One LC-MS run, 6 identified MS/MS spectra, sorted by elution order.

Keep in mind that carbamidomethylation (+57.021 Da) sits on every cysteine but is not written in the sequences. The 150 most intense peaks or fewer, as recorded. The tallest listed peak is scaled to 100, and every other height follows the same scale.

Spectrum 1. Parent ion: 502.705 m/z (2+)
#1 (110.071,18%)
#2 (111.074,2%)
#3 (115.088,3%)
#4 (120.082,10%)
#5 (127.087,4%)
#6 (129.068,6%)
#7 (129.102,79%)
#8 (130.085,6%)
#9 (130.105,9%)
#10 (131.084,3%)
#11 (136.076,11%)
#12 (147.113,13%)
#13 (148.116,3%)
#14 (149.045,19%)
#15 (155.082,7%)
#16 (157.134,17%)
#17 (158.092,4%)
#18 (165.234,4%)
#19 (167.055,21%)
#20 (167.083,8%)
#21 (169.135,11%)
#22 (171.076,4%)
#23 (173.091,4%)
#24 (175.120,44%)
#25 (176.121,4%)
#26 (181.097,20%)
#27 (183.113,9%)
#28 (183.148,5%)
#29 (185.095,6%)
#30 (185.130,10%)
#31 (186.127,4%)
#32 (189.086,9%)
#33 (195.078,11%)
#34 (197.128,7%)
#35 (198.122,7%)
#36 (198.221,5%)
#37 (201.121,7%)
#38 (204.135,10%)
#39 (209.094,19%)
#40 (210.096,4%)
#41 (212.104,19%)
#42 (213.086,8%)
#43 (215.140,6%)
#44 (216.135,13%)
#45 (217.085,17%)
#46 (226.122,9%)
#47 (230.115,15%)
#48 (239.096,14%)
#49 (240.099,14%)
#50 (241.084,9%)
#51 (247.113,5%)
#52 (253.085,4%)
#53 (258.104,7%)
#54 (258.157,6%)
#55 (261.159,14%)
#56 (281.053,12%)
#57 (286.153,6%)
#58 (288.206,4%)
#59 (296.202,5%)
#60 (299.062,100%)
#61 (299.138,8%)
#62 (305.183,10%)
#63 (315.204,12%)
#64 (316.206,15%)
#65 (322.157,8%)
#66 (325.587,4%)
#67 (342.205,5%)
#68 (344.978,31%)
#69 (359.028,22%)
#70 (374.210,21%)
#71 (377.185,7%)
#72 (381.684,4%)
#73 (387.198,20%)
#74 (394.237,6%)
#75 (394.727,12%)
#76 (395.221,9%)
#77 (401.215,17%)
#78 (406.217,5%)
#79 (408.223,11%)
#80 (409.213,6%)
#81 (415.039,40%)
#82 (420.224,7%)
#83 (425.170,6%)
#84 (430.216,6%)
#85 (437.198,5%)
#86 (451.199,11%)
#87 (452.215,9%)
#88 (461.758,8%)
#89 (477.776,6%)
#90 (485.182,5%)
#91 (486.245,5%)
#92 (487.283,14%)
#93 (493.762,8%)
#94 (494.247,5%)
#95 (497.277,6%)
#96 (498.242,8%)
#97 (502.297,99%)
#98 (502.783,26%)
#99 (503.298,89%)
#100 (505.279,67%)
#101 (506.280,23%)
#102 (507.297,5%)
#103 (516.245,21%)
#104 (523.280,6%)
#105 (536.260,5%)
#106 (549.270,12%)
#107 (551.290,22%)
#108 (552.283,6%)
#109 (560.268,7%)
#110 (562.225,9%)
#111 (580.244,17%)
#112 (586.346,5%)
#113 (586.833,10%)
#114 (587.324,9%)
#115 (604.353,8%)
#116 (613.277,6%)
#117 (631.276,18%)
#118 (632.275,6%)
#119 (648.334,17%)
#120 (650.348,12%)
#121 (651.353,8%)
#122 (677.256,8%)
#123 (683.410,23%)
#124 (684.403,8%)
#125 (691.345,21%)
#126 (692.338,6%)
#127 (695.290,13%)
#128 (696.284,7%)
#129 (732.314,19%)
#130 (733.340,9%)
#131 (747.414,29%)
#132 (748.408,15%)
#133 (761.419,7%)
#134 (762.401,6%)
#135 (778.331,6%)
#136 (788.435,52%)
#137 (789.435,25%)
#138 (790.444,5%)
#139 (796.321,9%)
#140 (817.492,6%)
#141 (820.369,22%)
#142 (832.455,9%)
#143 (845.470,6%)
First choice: (-17.03)-QPTDEEM(+15.99)R, good
Modified residues: cyclisation to pyroglutamate on the N-terminus and oxidation on M7 | Monoisotopic mass: 1003.3917 Da | Bond coverage: 5 of 7
Assigned peaks:
| m/z | ion |
|---|---|
| 158.092 | y1-NH3 |
| 175.120 | y1 |
| 181.097 | a2 |
| 209.094 | b2 |
| 210.096 | b2 M+1 |
| 258.157 | y2-CH4SO |
| 322.157 | y2 |
| 425.170 | b4 |
| 451.199 | y3 |
| 516.245 | y4-CH4SO |
| 580.244 | y4 |
| 631.276 | y5-CH4SO |
| 632.275 | y5-CH4SO M+1 |
| 677.256 | y5-H2O |
| 796.321 | y6 |
Another precursor seems to contribute: SKPSVPFGGK/2 at m/z 502.28, with y1 147.113, y2 204.135, b2 216.135, y3 261.159, y5 505.279, y6 604.353, y8 788.435

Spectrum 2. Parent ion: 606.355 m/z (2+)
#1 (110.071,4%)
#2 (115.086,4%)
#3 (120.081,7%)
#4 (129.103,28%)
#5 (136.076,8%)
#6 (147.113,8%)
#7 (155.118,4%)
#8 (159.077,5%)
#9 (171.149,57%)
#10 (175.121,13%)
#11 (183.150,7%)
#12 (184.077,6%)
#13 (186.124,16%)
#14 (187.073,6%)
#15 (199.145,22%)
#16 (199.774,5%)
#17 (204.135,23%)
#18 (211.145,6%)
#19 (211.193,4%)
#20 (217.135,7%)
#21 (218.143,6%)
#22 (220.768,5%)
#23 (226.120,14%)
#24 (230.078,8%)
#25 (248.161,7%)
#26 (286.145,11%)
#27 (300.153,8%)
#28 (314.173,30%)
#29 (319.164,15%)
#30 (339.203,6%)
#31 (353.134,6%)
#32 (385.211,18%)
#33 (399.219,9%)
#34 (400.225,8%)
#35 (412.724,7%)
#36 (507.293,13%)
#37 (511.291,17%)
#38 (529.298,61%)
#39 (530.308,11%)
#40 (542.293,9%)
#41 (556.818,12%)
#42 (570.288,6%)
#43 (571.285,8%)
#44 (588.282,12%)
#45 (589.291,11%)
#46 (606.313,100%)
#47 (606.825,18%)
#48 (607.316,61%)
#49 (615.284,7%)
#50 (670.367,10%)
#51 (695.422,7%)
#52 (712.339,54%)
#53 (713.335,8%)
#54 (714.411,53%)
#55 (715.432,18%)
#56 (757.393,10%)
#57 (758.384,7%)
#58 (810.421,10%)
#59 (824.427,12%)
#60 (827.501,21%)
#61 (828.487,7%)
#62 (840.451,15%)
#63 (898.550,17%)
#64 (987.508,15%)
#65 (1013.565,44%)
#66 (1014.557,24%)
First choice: VVDALGKPIDGK, firm
Modified residues: none | Monoisotopic mass: 1210.6921 Da | Bond coverage: 9 of 11
Assigned peaks:
| m/z | ion |
|---|---|
| 129.103 | y1-H2O |
| 147.113 | y1 |
| 159.077 | int(DA-CO) |
| 171.149 | a2 |
| 183.150 | int(PI-CO) |
| 186.124 | y2-H2O |
| 187.073 | int(DA) |
| 199.145 | b2 |
| 204.135 | y2 |
| 211.145 | int(PI) |
| 314.173 | b3 |
| 319.164 | y3 |
| 385.211 | b4 |
| 507.293 | y10(2+) |
| 511.291 | y5-H2O |
| 529.298 | y5 |
| 556.818 | y11(2+) |
| 714.411 | y7 |
| 827.501 | y8 |
| 898.550 | y9 |
| 1013.565 | y10 |

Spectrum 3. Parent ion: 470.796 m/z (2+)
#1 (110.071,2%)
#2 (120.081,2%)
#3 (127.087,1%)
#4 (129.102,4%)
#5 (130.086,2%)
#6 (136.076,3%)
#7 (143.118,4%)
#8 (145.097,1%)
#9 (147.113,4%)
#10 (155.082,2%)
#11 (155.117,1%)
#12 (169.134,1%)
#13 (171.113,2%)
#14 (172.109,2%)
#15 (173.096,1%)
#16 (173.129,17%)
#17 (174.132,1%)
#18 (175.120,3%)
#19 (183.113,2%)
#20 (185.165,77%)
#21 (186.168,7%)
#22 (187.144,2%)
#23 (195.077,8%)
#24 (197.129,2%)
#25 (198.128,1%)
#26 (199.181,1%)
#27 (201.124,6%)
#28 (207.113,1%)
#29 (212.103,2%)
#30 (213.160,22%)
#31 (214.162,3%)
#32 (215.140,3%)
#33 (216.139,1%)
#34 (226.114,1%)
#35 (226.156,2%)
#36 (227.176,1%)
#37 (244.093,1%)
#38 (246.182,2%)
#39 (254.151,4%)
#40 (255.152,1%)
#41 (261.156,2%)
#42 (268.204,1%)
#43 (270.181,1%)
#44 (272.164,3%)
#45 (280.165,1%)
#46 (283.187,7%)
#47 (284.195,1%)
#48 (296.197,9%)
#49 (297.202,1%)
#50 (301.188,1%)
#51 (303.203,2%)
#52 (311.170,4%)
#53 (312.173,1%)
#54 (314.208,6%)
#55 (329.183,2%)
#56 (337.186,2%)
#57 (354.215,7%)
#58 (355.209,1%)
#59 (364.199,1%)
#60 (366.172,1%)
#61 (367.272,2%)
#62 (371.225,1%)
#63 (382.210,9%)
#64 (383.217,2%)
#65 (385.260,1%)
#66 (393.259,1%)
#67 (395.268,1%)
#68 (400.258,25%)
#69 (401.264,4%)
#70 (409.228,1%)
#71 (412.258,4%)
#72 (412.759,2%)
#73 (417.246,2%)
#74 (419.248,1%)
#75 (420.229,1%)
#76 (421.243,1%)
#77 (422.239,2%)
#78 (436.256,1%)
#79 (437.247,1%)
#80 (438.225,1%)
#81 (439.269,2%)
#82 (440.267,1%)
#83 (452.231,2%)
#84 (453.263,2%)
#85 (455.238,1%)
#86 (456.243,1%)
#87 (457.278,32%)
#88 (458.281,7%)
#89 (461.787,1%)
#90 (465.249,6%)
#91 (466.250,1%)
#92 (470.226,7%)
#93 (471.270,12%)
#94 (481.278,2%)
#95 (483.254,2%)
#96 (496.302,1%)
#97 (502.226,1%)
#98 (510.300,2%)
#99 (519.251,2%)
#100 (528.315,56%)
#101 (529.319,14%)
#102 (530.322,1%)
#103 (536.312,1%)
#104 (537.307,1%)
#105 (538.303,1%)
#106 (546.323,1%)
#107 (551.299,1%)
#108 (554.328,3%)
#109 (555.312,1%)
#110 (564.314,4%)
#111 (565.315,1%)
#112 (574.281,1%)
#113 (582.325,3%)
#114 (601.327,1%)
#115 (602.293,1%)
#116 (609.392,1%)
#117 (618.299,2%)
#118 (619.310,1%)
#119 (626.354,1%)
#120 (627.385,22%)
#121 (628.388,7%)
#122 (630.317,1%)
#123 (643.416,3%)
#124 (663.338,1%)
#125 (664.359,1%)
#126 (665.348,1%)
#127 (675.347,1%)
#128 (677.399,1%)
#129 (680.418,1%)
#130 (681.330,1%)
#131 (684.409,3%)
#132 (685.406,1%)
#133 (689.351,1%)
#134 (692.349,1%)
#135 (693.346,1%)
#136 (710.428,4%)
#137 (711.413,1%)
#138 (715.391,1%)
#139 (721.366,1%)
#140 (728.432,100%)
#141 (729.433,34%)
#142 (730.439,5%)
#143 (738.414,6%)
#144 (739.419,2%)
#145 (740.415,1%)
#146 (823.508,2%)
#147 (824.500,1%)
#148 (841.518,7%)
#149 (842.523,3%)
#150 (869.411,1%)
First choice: VITVAGPGVK, firm
Modified residues: none | Monoisotopic mass: 939.5753 Da | Bond coverage: 9 of 9
Assigned peaks:
| m/z | ion |
|---|---|
| 127.087 | int(GP-CO) |
| 129.102 | y1-H2O |
| 130.086 | y1-NH3 |
| 143.118 | int(VA-CO) |
| 147.113 | y1 |
| 155.082 | int(GP) |
| 171.113 | int(VA) |
| 173.129 | int(TV-CO) |
| 174.132 | int(TV-CO) M+1 |
| 183.113 | int(TV-H2O) |
| 185.165 | a2 |
| 186.168 | a2 M+1 |
| 187.144 | int(IT-CO) |
| 197.129 | int(IT-H2O) |
| 201.124 | int(TV) |
| 212.103 | int(GPG) |
| 213.160 | b2 |
| 214.162 | b2 M+1 |
| 215.140 | int(IT) |
| 246.182 | y2 |
| 254.151 | int(PGV) |
| 255.152 | int(PGV) M+1 |
| 296.197 | b3-H2O |
| 297.202 | b3-H2O M+1 |
| 303.203 | y3 |
| 311.170 | int(GPGV) |
| 312.173 | int(GPGV) M+1 |
| 314.208 | b3 |
| 329.183 | int(TVAG) |
| 395.268 | b4-H2O |
| 400.258 | y4 |
| 401.264 | y4 M+1 |
| 412.258 | y9-H2O(2+) |
| 412.759 | y9-H2O(2+) M+1 |
| 457.278 | y5 |
| 458.281 | y5 M+1 |
| 461.787 | p-H2O(2+) |
| 528.315 | y6 |
| 529.319 | y6 M+1 |
| 530.322 | y6 M+2 |
| 627.385 | y7 |
| 628.388 | y7 M+1 |
| 677.399 | b8-H2O |
| 710.428 | y8-H2O |
| 728.432 | y8 |
| 729.433 | y8 M+1 |
| 730.439 | y8 M+2 |
| 823.508 | y9-H2O |
| 841.518 | y9 |
| 842.523 | y9 M+1 |

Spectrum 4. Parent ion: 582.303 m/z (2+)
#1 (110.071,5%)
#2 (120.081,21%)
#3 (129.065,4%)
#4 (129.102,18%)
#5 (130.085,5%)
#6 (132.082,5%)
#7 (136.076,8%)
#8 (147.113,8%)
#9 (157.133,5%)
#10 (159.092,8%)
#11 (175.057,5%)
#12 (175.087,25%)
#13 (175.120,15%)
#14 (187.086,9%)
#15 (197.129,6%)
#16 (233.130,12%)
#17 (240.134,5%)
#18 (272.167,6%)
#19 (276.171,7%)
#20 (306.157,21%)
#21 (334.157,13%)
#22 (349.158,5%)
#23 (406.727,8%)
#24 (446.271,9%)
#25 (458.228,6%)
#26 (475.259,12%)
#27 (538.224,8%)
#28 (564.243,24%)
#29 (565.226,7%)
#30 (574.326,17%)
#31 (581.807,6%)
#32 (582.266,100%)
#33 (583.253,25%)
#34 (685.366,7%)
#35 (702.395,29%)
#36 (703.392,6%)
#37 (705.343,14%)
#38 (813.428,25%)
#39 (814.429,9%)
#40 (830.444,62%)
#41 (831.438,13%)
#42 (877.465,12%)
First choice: FWQQQGLTR, firm
Modified residues: none | Monoisotopic mass: 1162.5883 Da | Bond coverage: 6 of 8
Assigned peaks:
| m/z | ion |
|---|---|
| 120.081 | F immonium |
| 159.092 | W immonium |
| 175.120 | y1 |
| 276.171 | y2 |
| 306.157 | a2 |
| 334.157 | b2 |
| 406.727 | y7-H2O(2+) |
| 446.271 | y4 |
| 574.326 | y5 |
| 685.366 | y6-NH3 |
| 702.395 | y6 |
| 703.392 | y6 M+1 |
| 813.428 | y7-NH3 |
| 814.429 | y7-NH3 M+1 |
| 830.444 | y7 |

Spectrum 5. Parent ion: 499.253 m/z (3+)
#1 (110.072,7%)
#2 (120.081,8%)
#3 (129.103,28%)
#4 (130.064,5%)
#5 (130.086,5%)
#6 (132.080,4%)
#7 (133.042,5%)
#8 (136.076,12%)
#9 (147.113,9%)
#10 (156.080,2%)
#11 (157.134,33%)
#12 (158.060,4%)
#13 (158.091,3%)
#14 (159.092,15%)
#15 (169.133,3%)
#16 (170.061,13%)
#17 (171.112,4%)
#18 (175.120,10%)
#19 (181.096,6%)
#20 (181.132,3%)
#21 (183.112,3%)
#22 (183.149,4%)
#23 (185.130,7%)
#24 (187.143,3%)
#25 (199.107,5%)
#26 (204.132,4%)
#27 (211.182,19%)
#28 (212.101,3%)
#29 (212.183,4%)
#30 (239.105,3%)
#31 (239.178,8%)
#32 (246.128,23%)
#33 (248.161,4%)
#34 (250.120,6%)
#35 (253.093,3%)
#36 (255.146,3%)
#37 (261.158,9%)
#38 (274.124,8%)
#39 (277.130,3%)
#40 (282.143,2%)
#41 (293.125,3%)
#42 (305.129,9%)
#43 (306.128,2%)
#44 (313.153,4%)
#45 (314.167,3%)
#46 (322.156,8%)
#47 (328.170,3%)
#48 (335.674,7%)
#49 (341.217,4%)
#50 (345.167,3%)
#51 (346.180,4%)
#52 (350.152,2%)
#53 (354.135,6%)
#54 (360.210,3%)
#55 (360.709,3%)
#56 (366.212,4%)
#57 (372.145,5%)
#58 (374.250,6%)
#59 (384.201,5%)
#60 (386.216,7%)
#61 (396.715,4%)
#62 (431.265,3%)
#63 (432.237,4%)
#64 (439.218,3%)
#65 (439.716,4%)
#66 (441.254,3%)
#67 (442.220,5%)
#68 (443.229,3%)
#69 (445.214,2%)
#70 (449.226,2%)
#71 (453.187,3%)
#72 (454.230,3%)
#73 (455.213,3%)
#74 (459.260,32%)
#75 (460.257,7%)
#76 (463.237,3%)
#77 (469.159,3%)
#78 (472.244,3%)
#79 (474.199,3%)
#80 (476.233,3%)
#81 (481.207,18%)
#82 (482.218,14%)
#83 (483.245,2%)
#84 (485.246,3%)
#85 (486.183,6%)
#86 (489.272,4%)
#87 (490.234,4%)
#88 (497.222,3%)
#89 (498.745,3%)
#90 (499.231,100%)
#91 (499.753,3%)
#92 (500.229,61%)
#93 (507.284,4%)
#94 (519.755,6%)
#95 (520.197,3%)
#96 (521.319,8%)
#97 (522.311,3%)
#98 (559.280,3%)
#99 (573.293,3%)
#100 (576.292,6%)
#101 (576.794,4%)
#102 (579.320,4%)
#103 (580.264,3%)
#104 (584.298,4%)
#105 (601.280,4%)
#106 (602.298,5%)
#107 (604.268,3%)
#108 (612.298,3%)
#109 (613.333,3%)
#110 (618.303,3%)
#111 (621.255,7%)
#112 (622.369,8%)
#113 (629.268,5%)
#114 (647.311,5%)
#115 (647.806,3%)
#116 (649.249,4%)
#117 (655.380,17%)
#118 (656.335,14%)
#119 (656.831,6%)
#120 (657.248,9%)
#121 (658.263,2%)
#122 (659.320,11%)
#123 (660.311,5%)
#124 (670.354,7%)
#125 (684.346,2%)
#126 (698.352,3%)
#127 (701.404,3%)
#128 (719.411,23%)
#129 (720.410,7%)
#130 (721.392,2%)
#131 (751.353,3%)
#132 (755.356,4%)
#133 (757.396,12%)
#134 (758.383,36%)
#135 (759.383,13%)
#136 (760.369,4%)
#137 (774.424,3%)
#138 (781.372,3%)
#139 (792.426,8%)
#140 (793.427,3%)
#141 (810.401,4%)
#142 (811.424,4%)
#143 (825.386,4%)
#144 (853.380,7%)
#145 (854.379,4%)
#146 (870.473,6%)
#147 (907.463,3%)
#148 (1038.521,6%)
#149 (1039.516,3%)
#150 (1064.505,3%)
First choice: AICIMDHPVPNTK, firm
Modified residues: only the fixed ones | Monoisotopic mass: 1494.7323 Da | Bond coverage: 9 of 12
Assigned peaks:
| m/z | ion |
|---|---|
| 110.072 | H immonium |
| 129.103 | y1-H2O |
| 130.086 | y1-NH3 |
| 133.042 | C(cam) immonium |
| 147.113 | y1 |
| 157.134 | a2 |
| 185.130 | b2 |
| 248.161 | y2 |
| 313.153 | int(PNT) |
| 396.715 | y7(2+) |
| 441.254 | y4-H2O |
| 454.230 | y8(2+) |
| 459.260 | y4 |
| 497.222 | int(IMDH) |
| 519.755 | y9(2+) |
| 576.292 | y10(2+) |
| 576.794 | y10(2+) M+1 |
| 647.311 | y11-H2O(2+) |
| 655.380 | y6 |
| 774.424 | y7-H2O |
| 792.426 | y7 |
| 793.427 | y7 M+1 |
| 907.463 | y8 |
| 1038.521 | y9 |
| 1039.516 | y9 M+1 |

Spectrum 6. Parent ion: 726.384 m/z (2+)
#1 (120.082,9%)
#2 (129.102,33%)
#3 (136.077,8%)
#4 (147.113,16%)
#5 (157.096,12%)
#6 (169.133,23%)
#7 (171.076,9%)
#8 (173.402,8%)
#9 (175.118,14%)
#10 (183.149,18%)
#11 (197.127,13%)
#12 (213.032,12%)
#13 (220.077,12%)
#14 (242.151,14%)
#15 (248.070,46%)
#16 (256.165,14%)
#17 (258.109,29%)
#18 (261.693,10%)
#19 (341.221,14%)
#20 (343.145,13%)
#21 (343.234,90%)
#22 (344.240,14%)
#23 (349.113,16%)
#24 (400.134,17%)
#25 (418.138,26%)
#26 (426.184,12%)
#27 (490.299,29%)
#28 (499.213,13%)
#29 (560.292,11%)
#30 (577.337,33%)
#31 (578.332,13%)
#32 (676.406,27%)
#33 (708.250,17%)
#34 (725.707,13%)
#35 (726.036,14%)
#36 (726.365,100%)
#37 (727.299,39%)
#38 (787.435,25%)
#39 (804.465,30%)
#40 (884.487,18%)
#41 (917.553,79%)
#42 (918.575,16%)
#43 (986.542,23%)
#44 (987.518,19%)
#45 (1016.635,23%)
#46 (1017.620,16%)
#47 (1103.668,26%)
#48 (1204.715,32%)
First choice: SCTSVLQVSFPVK, firm
Modified residues: only the fixed ones | Monoisotopic mass: 1450.7490 Da | Bond coverage: 10 of 12
Assigned peaks:
| m/z | ion |
|---|---|
| 120.082 | F immonium |
| 129.102 | y1-H2O |
| 147.113 | y1 |
| 220.077 | a2 |
| 242.151 | int(LQ) |
| 248.070 | b2 |
| 341.221 | int(VLQ) |
| 343.234 | y3 |
| 344.240 | y3 M+1 |
| 349.113 | b3 |
| 418.138 | b4-H2O |
| 490.299 | y4 |
| 577.337 | y5 |
| 676.406 | y6 |
| 787.435 | y7-NH3 |
| 804.465 | y7 |
| 917.553 | y8 |
| 1016.635 | y9 |
| 1103.668 | y10 |
| 1204.715 | y11 |

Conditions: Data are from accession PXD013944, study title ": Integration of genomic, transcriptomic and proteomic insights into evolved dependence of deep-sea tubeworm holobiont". Metaproteomic profiling of the symbiont-bearing trophosome of a methane-seep tubeworm, integrated with symbiont genome and holobiont transcriptome data, to study host-symbiont interdependence. Trophosome tissue from three individuals served as replicates; there are no experimental treatment groups. Conditions of this sample: organism: Paraescarpia echinospica with endosymbiont; material: trophosome; setting: deep-sea cold seep. enzyme=trypsin. MS/MS acquired on LTQ Orbitrap.